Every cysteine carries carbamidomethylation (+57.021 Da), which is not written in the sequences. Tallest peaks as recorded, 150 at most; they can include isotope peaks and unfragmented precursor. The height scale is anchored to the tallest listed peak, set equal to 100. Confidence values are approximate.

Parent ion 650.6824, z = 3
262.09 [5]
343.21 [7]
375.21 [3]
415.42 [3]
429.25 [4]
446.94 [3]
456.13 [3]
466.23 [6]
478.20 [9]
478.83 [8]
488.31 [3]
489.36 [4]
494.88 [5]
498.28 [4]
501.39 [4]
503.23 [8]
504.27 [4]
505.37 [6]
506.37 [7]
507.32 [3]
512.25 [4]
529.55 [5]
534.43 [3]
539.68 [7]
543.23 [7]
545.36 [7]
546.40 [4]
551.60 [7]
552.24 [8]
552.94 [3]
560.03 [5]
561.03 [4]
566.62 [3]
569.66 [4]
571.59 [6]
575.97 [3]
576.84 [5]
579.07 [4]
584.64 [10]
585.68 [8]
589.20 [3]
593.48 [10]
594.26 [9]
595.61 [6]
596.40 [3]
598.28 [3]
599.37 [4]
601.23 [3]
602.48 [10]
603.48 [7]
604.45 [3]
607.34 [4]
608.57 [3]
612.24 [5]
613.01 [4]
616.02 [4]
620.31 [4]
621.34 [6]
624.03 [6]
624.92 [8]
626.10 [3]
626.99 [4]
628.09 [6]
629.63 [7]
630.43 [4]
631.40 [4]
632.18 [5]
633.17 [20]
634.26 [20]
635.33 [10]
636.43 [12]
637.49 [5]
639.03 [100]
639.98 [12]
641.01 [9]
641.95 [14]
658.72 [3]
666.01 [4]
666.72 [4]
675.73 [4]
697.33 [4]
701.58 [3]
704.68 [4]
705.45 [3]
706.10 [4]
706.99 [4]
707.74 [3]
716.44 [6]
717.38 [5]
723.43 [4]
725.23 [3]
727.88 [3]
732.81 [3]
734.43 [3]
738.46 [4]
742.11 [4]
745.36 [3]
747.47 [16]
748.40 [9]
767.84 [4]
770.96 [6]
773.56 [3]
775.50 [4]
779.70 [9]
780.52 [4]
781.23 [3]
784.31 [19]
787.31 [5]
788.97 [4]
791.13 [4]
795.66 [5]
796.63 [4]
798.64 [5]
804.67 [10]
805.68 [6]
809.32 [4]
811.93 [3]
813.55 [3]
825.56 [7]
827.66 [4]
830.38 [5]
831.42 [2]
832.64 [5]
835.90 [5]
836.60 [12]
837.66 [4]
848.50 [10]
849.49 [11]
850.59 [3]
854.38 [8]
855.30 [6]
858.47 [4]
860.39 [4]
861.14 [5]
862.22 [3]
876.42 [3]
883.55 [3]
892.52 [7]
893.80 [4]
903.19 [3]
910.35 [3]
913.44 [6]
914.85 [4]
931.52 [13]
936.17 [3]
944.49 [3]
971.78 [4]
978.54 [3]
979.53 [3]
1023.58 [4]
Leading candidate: NM[Oxidation]IQVDLNGTTLQYPVK 99%
Calculated mass: 1948.9928 Da; Precursor error: +16.7 ppm; Matched intensity: 12%; Bond coverage: 8 of 16; Order not shown by the fragments: N1-M2, V5-N8, G9-T10, L12-Q13, P15-K17
What each peak is: y6 747.47, y8-H2O 931.52, b14++ 804.67, b11-H2O++ 593.48, b11++ or b5 602.48, y7 848.50, y6 M+1 748.40, b4 503.23, y4 506.37, y3 343.21, b2 262.09, b3 375.21, y4 M+1 507.32, b8 944.49

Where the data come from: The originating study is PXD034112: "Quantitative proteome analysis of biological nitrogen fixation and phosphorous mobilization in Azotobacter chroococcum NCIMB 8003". Label-free quantitative proteomics of the free-living diazotroph Azotobacter chroococcum grown under nitrogen-fixing (diazotrophic) and/or phosphorus-mobilizing conditions. Cells were sampled at matched growth and consumption rates to compare proteome changes between conditions. The dataset was later reanalysed to test how statistical methods affect functional enrichment. The sample: organism: Azotobacter chroococcum; strain: NCIMB 8003; material: cells. Digest: trypsin. Which instrument and fragmentation? Orbitrap Fusion and CID. Fragment tolerance: 0.5 m/z.